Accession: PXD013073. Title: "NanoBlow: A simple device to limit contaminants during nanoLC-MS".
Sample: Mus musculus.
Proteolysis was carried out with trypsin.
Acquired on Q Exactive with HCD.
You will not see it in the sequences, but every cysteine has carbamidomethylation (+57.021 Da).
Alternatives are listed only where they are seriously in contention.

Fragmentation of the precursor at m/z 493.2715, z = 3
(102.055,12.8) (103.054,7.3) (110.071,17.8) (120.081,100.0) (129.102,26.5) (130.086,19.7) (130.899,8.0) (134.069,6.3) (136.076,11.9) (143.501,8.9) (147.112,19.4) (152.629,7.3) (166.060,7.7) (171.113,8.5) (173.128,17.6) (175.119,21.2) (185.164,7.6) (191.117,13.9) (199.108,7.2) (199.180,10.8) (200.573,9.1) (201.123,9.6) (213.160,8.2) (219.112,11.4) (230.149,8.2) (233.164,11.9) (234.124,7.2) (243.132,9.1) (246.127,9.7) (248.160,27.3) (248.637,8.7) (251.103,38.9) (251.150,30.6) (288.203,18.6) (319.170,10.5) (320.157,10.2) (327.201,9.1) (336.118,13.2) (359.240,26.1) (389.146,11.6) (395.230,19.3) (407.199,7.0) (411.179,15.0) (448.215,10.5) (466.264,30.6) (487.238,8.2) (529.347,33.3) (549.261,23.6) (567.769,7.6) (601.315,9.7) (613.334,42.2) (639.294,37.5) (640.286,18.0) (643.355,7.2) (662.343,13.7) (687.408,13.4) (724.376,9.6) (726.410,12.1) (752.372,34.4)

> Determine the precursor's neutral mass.
First m/z − 1.00728, then × 3: 1476.793 Da.

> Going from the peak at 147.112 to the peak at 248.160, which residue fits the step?
The gap comes to 101.048. The residue that fits is threonine (T), residue mass 101.048.

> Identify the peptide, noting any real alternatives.
IHCLDILFAFTK
Probability correct: 99%

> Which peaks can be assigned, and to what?
110.071 = imm H | 120.081 = imm F | 129.102 = y1-H2O | 130.086 = y1-NH3 | 147.112 = y1 | 191.117 = internal-FA-CO | 219.112 = internal-FA | 230.149 = y2-H2O | 248.160 = y2 | 251.150 = b2 | 320.157 = internal-AFT | 389.146 = internal-CLD | 395.230 = y3 | 411.179 = b3 | 466.264 = y4 | 613.334 = y5 | 639.294 = b5 | 724.376 = a6 | 726.410 = y6 | 752.372 = b6
Likely co-fragmented peptide: CLAAALIVLTESGR (3+), giving 175.119 = y1 | 319.170 = y3 | 448.215 = y4 | 549.261 = y5 | 662.343 = y6